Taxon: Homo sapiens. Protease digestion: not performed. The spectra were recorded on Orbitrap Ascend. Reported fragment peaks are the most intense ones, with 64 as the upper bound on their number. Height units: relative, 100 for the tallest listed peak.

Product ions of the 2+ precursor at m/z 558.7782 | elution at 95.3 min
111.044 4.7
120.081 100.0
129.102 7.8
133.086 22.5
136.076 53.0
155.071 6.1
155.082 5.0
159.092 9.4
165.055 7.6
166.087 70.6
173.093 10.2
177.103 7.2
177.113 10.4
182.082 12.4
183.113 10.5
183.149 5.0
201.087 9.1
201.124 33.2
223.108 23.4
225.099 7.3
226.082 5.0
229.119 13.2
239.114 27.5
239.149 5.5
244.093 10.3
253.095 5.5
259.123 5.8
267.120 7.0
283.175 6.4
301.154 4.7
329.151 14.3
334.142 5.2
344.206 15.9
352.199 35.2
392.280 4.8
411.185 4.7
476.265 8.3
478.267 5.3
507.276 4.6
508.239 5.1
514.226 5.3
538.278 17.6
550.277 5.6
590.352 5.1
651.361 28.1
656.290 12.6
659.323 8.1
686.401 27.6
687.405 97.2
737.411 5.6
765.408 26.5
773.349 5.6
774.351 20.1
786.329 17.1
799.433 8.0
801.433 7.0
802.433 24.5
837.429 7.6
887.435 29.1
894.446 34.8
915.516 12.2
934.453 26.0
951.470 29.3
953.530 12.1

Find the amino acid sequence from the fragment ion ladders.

The 2+ precursor at m/z 558.7782 corresponds to a neutral mass of 1115.542 Da.

Start at 1.007 (a proton) and follow the b series from the N-terminus:
b2 239.114: +238.107 = a gap (could be H + T, in either order)
b3 352.199: +113.085 = L/I
b4 538.278: +186.079 = W
b5 651.361: +113.083 = L/I
b6 765.408: +114.047 = N
b7 894.446: +129.038 = E
b8 951.470: +57.024 = G
(MH+ - H2O) less the final b ion: 147.07 = F

Together the steps give [238.107]LWLNEGF, with each open stretch written as its mass. Leu and Ile weigh the same, so both are written L.

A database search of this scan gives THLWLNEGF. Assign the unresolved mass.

238.107 Da is TH, whose residues add up to 238.107.
The peptide's calculated mass is 1115.540 Da.

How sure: firm
Marked peaks: imm F at 120.081; y1 at 166.087; b3 at 352.199; b7 at 894.446; b8 at 951.470; b5 at 651.361; b2 at 239.114; b6 at 765.408; y2 at 223.108; b4 at 538.278; internal NE at 244.093; imm W at 159.092; a6 at 737.411; y3-H2O at 334.142; internal NE-H2O at 226.082